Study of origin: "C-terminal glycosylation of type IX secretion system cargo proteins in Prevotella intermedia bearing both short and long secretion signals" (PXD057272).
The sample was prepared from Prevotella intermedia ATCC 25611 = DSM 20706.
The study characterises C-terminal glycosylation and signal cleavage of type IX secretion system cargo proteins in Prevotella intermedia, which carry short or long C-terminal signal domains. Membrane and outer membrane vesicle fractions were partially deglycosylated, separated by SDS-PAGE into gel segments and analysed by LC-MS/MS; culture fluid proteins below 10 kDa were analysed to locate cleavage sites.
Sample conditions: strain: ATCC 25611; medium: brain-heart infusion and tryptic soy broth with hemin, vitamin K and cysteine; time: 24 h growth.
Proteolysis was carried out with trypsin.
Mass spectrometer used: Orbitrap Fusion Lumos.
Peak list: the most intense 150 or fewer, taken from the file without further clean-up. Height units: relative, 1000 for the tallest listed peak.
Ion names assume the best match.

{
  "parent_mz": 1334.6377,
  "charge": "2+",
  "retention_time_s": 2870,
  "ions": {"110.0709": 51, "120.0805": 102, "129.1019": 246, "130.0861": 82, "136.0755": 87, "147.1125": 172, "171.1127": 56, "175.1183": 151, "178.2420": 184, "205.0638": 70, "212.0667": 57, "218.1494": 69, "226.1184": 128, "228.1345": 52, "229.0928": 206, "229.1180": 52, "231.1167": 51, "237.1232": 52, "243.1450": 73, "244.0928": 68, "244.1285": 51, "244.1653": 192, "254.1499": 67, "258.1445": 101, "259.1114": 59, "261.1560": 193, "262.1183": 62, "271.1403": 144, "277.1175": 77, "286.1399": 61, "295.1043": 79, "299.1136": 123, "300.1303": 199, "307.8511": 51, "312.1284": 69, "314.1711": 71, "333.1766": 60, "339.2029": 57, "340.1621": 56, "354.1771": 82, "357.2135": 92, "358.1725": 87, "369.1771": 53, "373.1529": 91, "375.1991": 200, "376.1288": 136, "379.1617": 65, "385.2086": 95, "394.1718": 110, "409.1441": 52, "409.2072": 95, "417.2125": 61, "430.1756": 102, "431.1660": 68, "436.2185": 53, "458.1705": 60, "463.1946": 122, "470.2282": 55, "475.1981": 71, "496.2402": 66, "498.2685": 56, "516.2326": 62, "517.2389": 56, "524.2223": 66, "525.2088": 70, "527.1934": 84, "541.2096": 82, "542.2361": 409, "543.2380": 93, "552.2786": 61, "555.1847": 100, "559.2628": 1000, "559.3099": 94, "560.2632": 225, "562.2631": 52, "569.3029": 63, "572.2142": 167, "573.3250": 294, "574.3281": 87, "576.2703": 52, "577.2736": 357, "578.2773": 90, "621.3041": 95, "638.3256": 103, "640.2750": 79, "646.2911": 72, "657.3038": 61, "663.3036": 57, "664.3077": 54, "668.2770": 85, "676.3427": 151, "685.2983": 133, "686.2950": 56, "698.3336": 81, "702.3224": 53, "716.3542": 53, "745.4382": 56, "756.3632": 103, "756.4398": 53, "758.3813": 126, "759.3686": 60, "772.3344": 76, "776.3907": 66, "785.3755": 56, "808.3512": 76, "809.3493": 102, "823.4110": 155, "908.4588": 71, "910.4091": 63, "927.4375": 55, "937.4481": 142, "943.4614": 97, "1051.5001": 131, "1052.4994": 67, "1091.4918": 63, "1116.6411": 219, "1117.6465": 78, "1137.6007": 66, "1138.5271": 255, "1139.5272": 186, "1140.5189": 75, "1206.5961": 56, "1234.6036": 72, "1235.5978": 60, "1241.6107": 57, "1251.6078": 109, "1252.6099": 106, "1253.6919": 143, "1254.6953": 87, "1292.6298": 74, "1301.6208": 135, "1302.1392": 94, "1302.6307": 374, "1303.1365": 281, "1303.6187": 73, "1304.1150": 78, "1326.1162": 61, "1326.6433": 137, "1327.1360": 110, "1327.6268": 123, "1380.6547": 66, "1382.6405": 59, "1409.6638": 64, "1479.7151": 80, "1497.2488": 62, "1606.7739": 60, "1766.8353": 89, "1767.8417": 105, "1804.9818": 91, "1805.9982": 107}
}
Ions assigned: [(120.0805, "imm(F)"), (129.1019, "y1-H2O"), (130.0861, "y1-NH3"), (147.1125, "y1"), (205.0638, "b2"), (243.1450, "y2-H2O"), (244.1285, "y2-NH3"), (258.1445, "SLG internal"), (261.1560, "y2"), (271.1403, "NGV internal"), (312.1284, "b4-CH4SO"), (358.1725, "y3-NH3"), (375.1991, "y3"), (376.1288, "b4"), (431.1660, "W[Oxidation]NN internal"), (458.1705, "b5-NH3"), (463.1946, "SNNF internal"), (475.1981, "b5"), (559.2628, "y4-H2O"), (560.2632, "y4-H2O iso1"), (572.2142, "b6-NH3"), (577.2736, "y4"), (578.2773, "y4 iso1"), (638.3256, "b7-CH4SO"), (676.3427, "y5"), (685.2983, "b7-NH3"), (702.3224, "b7"), (772.3344, "b8-NH3"), (823.4110, "y6"), (937.4481, "y7"), (1051.5001, "y8"), (1052.4994, "y8 iso1"), (1138.5271, "y9"), (1139.5272, "y9 iso1"), (1251.6078, "y10"), (1252.6099, "y10 iso1"), (1302.6307, "precursor-CH4SO^2"), (1303.1365, "precursor-CH4SO^2 iso1"), (1326.1162, "precursor-NH3^2"), (1380.6547, "y11"), (1479.7151, "y12"), (1766.8353, "y15"), (1767.8417, "y15 iso1")]
Best hit: GM[Oxidation]NGVNLSLGTEVEISNNFVW[Oxidation]NNK
Conf.: 0.90
Next best: none
Modified residues: oxidation on M2 and oxidation on W21; Calculated monoisotopic mass: 2667.2599 Da; Intensity explained: 42%; Bonds covered: 17 of 23; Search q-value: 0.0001; Residues the ladder does not order: G1-M2, N3-G4, N6-L7, S8-L9, G10-E12